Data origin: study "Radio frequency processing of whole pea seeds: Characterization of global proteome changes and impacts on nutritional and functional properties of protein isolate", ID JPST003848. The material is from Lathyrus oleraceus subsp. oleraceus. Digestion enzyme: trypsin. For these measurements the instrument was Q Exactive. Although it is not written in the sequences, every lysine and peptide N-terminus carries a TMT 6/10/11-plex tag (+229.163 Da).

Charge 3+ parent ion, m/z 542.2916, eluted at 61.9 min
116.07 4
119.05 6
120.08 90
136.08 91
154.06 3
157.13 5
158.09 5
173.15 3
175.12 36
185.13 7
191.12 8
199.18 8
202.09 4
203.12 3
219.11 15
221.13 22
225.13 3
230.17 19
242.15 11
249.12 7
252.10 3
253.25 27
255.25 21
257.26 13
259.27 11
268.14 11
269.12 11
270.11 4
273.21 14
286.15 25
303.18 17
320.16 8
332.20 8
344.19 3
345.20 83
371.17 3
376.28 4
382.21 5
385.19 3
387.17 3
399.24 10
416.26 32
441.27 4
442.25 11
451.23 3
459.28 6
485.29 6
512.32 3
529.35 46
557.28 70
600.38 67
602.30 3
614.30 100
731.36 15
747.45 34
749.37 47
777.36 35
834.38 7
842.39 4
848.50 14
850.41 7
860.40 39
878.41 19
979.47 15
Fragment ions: 120.08 = F immonium, 136.08 = Y immonium, 157.13 = internal AL-CO, 158.09 = y_1-NH3, 175.12 = y_1, 185.13 = internal AL, 191.12 = internal FA-CO, 219.11 = internal FA, 221.13 = internal TF-CO, 230.17 = cleaved tag, 242.15 = internal IQ, 249.12 = internal TF, 270.11 = internal PDG, 286.15 = y_2-NH3, 303.18 = y_2, 320.16 = internal TFA, 332.20 = internal FAL, 345.20 = b_1, 399.24 = y_3-NH3, 416.26 = y_3, 442.25 = b_2, 512.32 = y_4-NH3, 529.35 = y_4, 557.28 = b_3, 600.38 = y_5, 614.30 = b_4, 747.45 = y_6, 749.37 = a_5, 777.36 = b_5, 848.50 = y_7, 850.41 = a_6, 860.40 = b_6-H2O, 878.41 = b_6
First choice: DPDGYTFALIQR (99%)
PTMs: only the fixed ones; Chemical formula: C71[13C]4H114N17[15N]O22; Precursor error: +4.3 ppm; Explained intensity: 81%; Backbone bonds with an ion: 11 of 11; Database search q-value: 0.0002; Source protein: lactoylglutathione lyase (KIW84_040171, A0A9D5AMM0); Protein positions: 129-140; Observed mass: 1623.853 Da